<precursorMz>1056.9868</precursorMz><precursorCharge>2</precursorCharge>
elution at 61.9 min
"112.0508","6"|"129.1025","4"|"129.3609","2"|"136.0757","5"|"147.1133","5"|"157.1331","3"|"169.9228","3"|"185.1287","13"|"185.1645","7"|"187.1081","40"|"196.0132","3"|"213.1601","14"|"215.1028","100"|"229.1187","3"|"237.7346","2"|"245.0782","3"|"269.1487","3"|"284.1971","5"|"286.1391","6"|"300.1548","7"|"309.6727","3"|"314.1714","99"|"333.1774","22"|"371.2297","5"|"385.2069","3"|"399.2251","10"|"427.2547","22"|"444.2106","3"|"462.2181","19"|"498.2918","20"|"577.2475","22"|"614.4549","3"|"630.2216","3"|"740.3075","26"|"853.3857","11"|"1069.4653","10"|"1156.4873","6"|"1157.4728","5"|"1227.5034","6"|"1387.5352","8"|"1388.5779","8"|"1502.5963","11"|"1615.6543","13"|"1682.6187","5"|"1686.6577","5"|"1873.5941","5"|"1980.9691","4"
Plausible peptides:
1. DVVIALDC(+57.02)ASSELYDEGEK (confident)
Elemental formula: C89H141N21O36S
Calculated monoisotopic mass: 2111.9569 Da
Intensity explained: 81%
Cleavages seen: 13 of 18
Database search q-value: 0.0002
Fragment matches:
ion	m/z
y_1	147.1133
y_3	333.1774
y_4	462.2181
y_5	577.2475
y_6	740.3075
y_7	853.3857
y_9	1069.4653
y_10	1156.4873
y_13	1502.5963
b_2	215.1028
b_3	314.1714
b_4	427.2547
b_5	498.2918
y_1-H2O	129.1025
y_4-H2O	444.2106
a_2	187.1081
internal IA-CO	157.1331
internal IA	185.1287
internal VI-CO	185.1645
internal VI	213.1601
internal LD	229.1187
internal DE	245.0782
internal VIA	284.1971
internal ALD	300.1548
immonium Y	136.0757

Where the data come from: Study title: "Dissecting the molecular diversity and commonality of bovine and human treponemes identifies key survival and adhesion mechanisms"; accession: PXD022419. Recorded for this sample: organism: Treponema pedis; material: cell pellet. Enzyme: trypsin. The measurements were made on Q Exactive.